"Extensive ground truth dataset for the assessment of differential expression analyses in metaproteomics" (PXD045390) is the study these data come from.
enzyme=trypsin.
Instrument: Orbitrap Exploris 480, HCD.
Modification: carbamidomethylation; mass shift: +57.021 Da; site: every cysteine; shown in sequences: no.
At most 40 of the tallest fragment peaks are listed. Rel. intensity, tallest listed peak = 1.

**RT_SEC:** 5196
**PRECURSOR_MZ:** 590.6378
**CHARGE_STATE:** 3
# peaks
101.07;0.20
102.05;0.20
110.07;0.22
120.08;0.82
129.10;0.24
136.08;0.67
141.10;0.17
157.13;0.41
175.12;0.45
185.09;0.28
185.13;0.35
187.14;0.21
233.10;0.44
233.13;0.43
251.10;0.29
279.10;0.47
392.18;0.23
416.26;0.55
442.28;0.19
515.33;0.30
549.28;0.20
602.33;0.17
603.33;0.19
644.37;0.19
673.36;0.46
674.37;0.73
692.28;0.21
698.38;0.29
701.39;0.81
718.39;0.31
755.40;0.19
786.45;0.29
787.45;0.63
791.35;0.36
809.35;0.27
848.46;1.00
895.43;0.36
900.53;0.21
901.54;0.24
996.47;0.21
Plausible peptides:
  EMPTHNVIFGEVAAVR (prob. 99%)
PTMs: none; Error: -0.8 ppm; Share of listed intensity explained: 42%; Neutral mass: 1768.892 Da
Labelled peaks:
102.05  a(1)
110.07  H immonium
120.08  F immonium
175.12  y(1)
233.10  a(2)
416.26  y(4)
515.33  y(5)
549.28  int(PTHNV)
644.37  y(6)
692.28  b(6)-H2O
701.39  y(7)
791.35  b(7)-H2O
809.35  b(7)
848.46  y(8)